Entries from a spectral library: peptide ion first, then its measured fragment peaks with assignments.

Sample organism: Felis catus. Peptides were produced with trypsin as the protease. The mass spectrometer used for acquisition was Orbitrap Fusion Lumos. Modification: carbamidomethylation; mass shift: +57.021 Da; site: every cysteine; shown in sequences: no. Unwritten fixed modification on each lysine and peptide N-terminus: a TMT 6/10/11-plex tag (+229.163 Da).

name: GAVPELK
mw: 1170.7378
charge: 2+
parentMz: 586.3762
mz: [110.071, 120.080, 136.075, 173.149, 175.118, 175.156, 176.159, 186.152, 188.159, 227.101, 230.169, 237.167, 248.179, 255.144, 272.171, 287.191, 329.236, 330.233, 358.228, 368.735, 376.275, 379.739, 382.733, 429.301, 443.282, 454.259, 457.296, 459.239, 473.254, 473.327, 487.306, 489.358, 528.332, 558.335, 559.329, 561.333, 568.401, 577.370, 580.247, 618.401, 627.401, 628.397, 642.382, 683.390, 713.376, 715.452, 746.457, 768.479, 791.435, 796.473, 799.946, 814.515, 885.558, 893.413, 942.576, 997.592, 998.530, 1013.613, 1014.514, 1014.615, 1016.517, 1016.622, 1017.621, 1170.659]
abundance: [13, 4, 7, 3, 6, 3, 4, 3, 3, 3, 47, 3, 3, 4, 3, 6, 3, 11, 41, 3, 48, 7, 4, 24, 3, 2, 67, 4, 13, 11, 3, 24, 5, 7, 4, 3, 3, 4, 2, 5, 6, 2, 3, 16, 4, 100, 4, 3, 4, 5, 9, 9, 4, 3, 12, 3, 4, 28, 3, 40, 2, 23, 30, 3]
label: [null, null, null, null, null, null, null, null, null, "int(PE)", "cleaved tag", null, null, null, null, "b1", null, "a2", "b2", null, "y1", null, null, "a3", "y6^2", null, "b3", null, null, null, null, "y2", null, null, null, null, null, "parent-18^2", null, "y3", null, null, null, "b5", null, "y4", null, "a6", null, "b6", null, "y5", "y6", null, null, null, null, null, null, null, null, null, null, null]
How sure: secure

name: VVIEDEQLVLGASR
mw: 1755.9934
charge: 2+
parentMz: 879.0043
mz: [110.071, 136.075, 158.092, 175.118, 230.170, 241.550, 241.580, 241.864, 265.927, 301.243, 302.130, 329.238, 343.253, 357.327, 373.182, 376.276, 390.208, 400.312, 428.306, 434.806, 457.755, 490.322, 541.392, 562.316, 578.326, 600.384, 602.362, 650.907, 664.403, 664.904, 670.432, 700.443, 713.940, 714.439, 763.973, 782.950, 785.460, 831.449, 832.451, 843.501, 846.980, 862.250, 869.998, 882.965, 914.505, 954.540, 967.504, 972.546, 1042.562, 1062.321, 1087.575, 1113.665, 1155.642, 1216.618, 1254.716, 1306.968, 1308.984, 1329.699, 1426.704, 1428.769, 1527.835, 1584.869, 1598.879, 1601.881]
abundance: [13, 13, 6, 15, 100, 5, 5, 6, 6, 36, 6, 54, 9, 7, 7, 22, 7, 7, 54, 9, 12, 8, 22, 10, 12, 15, 10, 18, 22, 59, 17, 10, 20, 54, 31, 8, 34, 9, 17, 13, 17, 8, 21, 7, 13, 8, 8, 56, 32, 7, 24, 8, 16, 28, 11, 6, 8, 33, 8, 75, 15, 7, 19, 32]
label: [null, null, "y1-17", "y1", "cleaved tag", null, null, null, null, "a1", null, "b1", null, null, "y4-17", null, "y4", "a2", "b2", null, null, null, "b3", null, null, null, "y6", null, null, null, "b4", null, null, null, null, null, "b5", null, null, "y8", null, null, "parent-18^2", null, "b6", "y9-18", null, "y9", "b7", null, "y10", null, "b8", "y11", "b9", null, null, "y12", null, "y13", null, null, null, null]
How sure: secure

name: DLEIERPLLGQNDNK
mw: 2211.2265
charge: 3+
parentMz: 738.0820
mz: [120.080, 173.115, 173.149, 178.237, 230.170, 248.180, 265.862, 283.873, 327.202, 343.254, 345.197, 376.275, 386.227, 416.272, 444.265, 458.280, 462.275, 475.343, 489.361, 490.316, 492.216, 493.275, 559.291, 572.322, 586.329, 587.326, 590.408, 630.326, 655.705, 661.445, 685.406, 689.554, 692.398, 700.405, 701.360, 704.914, 719.383, 732.406, 759.415, 771.447, 774.526, 784.475, 813.458, 814.449, 829.442, 845.561, 861.964, 904.468, 913.521, 916.601, 927.988, 934.528, 943.529, 968.521, 1019.549, 1027.074, 1027.560, 1028.056, 1031.628, 1227.683, 1229.620, 1245.723, 1317.756, 1318.758]
abundance: [6, 6, 6, 21, 59, 9, 6, 6, 7, 8, 39, 46, 6, 9, 19, 9, 16, 6, 11, 11, 6, 9, 100, 9, 40, 16, 19, 11, 6, 23, 18, 7, 10, 7, 13, 7, 6, 13, 8, 20, 7, 13, 10, 16, 9, 9, 25, 15, 9, 74, 9, 23, 9, 12, 9, 17, 26, 47, 26, 9, 14, 9, 19, 23]
label: [null, null, null, null, "cleaved tag", null, null, null, null, null, "b1", "y1", null, null, null, "b2", null, null, null, "y2", null, "b6^2", null, null, null, "b3", null, null, null, null, null, null, "y10^2", "b4", null, null, "y4", "parent-17^3", null, null, null, null, "y12^2", null, "b5", null, "b13^2", "y6", null, null, null, "y14^2", null, "b6-17", null, null, null, null, null, "y9", null, null, null, null]
How sure: secure